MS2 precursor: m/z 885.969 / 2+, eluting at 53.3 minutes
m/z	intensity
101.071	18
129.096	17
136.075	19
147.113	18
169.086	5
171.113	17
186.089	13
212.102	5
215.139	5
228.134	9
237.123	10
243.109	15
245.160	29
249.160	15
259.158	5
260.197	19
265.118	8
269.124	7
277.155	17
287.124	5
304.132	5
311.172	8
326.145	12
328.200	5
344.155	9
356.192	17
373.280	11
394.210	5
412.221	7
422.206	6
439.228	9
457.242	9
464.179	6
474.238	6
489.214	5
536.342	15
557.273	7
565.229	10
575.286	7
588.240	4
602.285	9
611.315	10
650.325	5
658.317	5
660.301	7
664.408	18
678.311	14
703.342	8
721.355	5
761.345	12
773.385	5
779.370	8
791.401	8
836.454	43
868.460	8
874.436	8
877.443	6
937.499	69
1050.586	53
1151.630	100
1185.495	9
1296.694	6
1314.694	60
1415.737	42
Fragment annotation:
147.113	y1 +K
260.197	y2 +L
373.280	y3 +I
536.342	y4 +Y
664.408	y5 +Q
836.454	y7 +GD
937.499	y8 +T
1050.586	y9 +L
1151.630	y10 +T
1314.694	y11 +Y
1415.737	y12 +T
171.113	b2 +LG
228.134	b3 +G
356.192	b4 +Q
457.242	b5 +T
721.355	b7 +YT
1296.694	y11-H2O
439.228	b5-H2O
602.285	b6-H2O
703.342	b7-H2O
328.200	a4
877.443	prec-NH3(2+)
186.089	GQ internal
215.139	TL internal
237.123	TY-CO internal
243.109	GGQ internal
249.160	YI-CO internal
265.118	TY internal
277.155	YI internal
344.155	GGQT internal
464.179	GDQY internal
101.071	immonium Q
136.075	immonium Y
Candidate sequences:
1. LGGQTYTLTGDQYILK	almost certain, 99%
Matched intensity: 73%
Neutral mass: 1769.923 Da

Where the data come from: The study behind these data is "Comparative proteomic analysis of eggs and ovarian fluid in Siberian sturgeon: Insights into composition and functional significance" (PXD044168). This sample is of Acipenser baerii origin. Digested with trypsin. Instrument = Orbitrap Exploris 480.